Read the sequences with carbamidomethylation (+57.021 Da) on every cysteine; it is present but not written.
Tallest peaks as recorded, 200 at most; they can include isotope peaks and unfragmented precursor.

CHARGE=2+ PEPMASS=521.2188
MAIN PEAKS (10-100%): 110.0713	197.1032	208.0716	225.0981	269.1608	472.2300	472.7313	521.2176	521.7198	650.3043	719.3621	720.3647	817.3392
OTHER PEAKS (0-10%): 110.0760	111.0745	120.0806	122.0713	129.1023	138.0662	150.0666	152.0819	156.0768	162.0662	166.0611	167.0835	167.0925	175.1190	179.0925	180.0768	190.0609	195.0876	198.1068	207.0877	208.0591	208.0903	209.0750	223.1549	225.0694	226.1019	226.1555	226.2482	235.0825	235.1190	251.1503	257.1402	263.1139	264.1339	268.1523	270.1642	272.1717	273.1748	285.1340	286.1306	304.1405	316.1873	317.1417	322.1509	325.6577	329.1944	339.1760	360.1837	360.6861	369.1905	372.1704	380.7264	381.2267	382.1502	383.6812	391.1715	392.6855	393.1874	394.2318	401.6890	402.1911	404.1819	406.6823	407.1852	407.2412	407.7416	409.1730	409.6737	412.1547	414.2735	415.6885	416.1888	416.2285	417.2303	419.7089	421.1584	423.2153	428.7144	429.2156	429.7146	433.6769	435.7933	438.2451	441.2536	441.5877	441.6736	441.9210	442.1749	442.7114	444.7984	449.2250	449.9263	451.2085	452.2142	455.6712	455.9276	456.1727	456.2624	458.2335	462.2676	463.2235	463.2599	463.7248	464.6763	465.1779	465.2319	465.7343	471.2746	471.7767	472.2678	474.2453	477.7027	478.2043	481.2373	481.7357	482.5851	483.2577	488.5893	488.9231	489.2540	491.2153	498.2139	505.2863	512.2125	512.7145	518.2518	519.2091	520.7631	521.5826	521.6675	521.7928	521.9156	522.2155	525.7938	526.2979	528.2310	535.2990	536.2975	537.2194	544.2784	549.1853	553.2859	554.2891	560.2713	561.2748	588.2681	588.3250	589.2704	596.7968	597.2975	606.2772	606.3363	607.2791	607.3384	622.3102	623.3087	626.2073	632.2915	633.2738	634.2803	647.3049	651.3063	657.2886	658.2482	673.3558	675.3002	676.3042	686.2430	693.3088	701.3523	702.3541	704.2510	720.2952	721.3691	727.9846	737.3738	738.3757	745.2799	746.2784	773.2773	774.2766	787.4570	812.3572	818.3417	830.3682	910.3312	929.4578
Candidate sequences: {"SHPS[Phospho]HFHL": "uncertain", "SHPS[Phospho]HFHI": "uncertain"}
Fragment annotation (best match): 110.0713 Imm-H, 111.0745 Imm-H M+1, 120.0806 Imm-F, 197.1032 a2, 198.1068 a2 M+1, 207.0877 b2-H2O, 208.0903 b2-H2O M+1, 225.0981 b2, 226.1019 b2 M+1, 235.1190 internal-HP, 251.1503 y2-H2O, 257.1402 internal-HF-CO, 269.1608 y2, 270.1642 y2 M+1, 285.1340 internal-HF, 304.1405 b3-H2O, 322.1509 b3, 360.1837 y6-H3PO4++, 360.6861 y6-H3PO4++ M+1, 391.1715 b4-H3PO4, 406.6823 b7-H3PO4++, 407.1852 b7-H3PO4++ M+1, 409.1730 y6++, 409.6737 y6++ M+1, 416.2285 y3, 417.2303 y3 M+1, 428.7144 y7-H3PO4++, 429.2156 y7-H3PO4++ M+1, 455.6712 b7++, 456.1727 b7++ M+1, 472.2300 parent-H3PO4++, 472.7313 parent-H3PO4++ M+1, 477.7027 y7++, 478.2043 y7++ M+1, 512.2125 parent-H2O++, 512.7145 parent-H2O++ M+1, 521.2176 parent++, 521.7198 parent++ M+1, 528.2310 b5-H3PO4, 549.1853 internal-PS[Phospho]HF, 553.2859 y4, 554.2891 y4 M+1, 622.3102 y5-H3PO4, 623.3087 y5-H3PO4 M+1, 626.2073 b5, 675.3002 b6-H3PO4, 676.3042 b6-H3PO4 M+1, 686.2430 internal-PS[Phospho]HFH, 719.3621 y6-H3PO4, 720.3647 y6-H3PO4 M+1, 721.3691 y6-H3PO4 M+2, 745.2799 a6, 746.2784 a6 M+1, 773.2773 b6, 774.2766 b6 M+1, 812.3572 b7-H3PO4, 817.3392 y6, 818.3417 y6 M+1, 910.3312 b7

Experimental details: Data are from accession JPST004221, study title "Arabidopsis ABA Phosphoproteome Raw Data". Organism(s): Arabidopsis thaliana. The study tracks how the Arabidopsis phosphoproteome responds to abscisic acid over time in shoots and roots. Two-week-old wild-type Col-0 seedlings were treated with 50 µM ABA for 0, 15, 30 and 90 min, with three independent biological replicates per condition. The sample: strain: Col-0; genotype: wild type; material: root; treatment: abscisic acid (ABA); dose: 50 µM; time: 0 min; extract: phosphopeptide enrichment (HAMMOC). Cleaved with trypsin. The mass spectrometer used was Q Exactive, with HCD as the fragmentation method.